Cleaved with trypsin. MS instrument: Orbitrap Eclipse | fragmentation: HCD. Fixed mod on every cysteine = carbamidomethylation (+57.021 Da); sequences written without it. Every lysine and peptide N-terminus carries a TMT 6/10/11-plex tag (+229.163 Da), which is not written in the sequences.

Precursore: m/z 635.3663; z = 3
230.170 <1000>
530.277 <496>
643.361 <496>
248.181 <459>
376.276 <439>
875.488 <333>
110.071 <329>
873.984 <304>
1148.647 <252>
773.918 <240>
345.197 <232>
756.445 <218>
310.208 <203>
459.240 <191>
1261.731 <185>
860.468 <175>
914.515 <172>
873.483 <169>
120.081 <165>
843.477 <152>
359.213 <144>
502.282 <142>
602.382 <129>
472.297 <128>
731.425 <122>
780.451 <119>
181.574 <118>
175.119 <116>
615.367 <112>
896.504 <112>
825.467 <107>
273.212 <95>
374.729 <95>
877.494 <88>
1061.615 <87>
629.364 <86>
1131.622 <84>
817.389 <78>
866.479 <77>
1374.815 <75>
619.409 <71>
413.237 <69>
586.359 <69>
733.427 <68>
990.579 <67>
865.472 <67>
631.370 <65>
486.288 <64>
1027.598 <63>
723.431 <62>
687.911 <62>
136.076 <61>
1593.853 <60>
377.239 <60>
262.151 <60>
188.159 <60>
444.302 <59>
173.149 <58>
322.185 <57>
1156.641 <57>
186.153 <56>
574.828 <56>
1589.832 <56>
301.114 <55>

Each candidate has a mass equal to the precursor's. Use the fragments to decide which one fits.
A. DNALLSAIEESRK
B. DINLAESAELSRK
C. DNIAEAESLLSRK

A - DNALLSAIEESRK.

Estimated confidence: firm, 99%
What each peak is:
230.170  tag ion
310.208  y_3²⁺
345.197  b_1
374.729  y_4²⁺
376.276  y_1
459.240  b_2
502.282  a_3
530.277  b_3
574.828  y_8²⁺
602.382  y_3-NH3
615.367  a_4
619.409  y_3
629.364  prec-H2O³⁺
631.370  y_9²⁺
643.361  b_4
687.911  y_10²⁺
723.431  y_11²⁺
731.425  y_4-NH3
756.445  b_5
780.451  y_12²⁺
825.467  b_6-H2O
843.477  b_6
860.468  y_5-NH3
877.494  y_5
896.504  b_7-H2O
914.515  b_7
990.579  y_6
1027.598  b_8
1061.615  y_7
1131.622  y_8-NH3
1148.647  y_8
1156.641  b_9
1261.731  y_9
1374.815  y_10